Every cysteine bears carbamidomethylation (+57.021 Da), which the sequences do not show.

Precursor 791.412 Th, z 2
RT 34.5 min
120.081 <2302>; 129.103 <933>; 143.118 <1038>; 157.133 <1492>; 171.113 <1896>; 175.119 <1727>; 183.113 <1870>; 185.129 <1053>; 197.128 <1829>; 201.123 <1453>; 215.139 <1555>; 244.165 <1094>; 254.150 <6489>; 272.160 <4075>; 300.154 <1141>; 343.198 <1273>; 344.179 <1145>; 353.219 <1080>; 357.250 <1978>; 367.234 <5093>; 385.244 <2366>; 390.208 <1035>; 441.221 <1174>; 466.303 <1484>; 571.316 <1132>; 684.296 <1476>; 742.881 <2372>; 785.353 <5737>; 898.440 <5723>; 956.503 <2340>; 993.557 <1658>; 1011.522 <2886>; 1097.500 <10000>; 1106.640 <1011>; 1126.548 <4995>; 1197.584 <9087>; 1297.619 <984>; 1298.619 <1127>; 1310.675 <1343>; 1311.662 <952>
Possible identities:
1) LSAIADLLTNEHER	very strong
Explained intensity: 66%
Residues whose order the peaks leave open: L1-S2, T9-E11, H12-E13
Fragment annotation:
* 157.133 = internal AI-CO
* 175.119 = y1
* 183.113 = b2-H2O
* 185.129 = internal AI
* 197.128 = internal LT-H2O
* 201.123 = b2
* 215.139 = internal LT
* 244.165 = a3
* 254.150 = b3-H2O
* 272.160 = b3
* 300.154 = internal IAD
* 343.198 = internal SAIA
* 357.250 = a4
* 367.234 = b4-H2O
* 385.244 = b4
* 441.221 = y3
* 785.353 = y6
* 898.440 = y7
* 1011.522 = y8
* 1126.548 = y9
* 1197.584 = y10
* 1310.675 = y11

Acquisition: Sample from Homo sapiens. Recorded for this sample: run type: fraction series; strain: Hep3B; material: cells; health: hepatocellular carcinoma; method: Q Exactive, data-dependent LC-MS/MS; fraction: fraction 10. The technique used to fragment the peptides was HCD.